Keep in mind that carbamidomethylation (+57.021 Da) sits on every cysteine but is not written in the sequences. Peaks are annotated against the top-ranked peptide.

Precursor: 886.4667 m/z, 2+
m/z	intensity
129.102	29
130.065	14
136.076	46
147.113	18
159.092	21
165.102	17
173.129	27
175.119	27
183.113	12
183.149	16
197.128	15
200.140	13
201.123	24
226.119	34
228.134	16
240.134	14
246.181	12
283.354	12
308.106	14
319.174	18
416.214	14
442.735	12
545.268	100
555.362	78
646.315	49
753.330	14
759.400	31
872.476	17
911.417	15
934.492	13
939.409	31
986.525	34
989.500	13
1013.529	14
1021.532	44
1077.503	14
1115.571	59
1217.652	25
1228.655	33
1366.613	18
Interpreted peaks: {"a2": 173.129, "y1": 175.119, "b2-H2O": 183.113, "LN-CO internal": 200.140, "b2": 201.123, "LN internal": 228.134, "y3": 319.174, "b4": 416.214, "y5": 545.268, "y6": 646.315, "y7": 759.400, "y8": 872.476, "y9": 986.525, "b9": 1013.529, "y10": 1115.571, "y11": 1228.655}
Candidate peptides: {"SLNTQIENLLTPEGSR": 0.99}
Modified residues: none | Molecular formula: C74H126N22O28 | Calculated monoisotopic mass: 1770.9112 Da | Bond coverage: 11 of 15 | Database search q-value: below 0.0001 | Stretches of unproven order: S1-L2, N3-T4, P12-E13, G14-S15

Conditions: Sample origin: Dicentrarchus labrax. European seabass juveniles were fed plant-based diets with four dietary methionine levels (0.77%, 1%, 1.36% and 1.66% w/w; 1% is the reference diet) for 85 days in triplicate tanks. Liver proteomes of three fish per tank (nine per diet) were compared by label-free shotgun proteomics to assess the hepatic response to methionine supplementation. Sample conditions: material: liver; time: 85 days of feeding. Digestion: trypsin. Instrument: Q Exactive.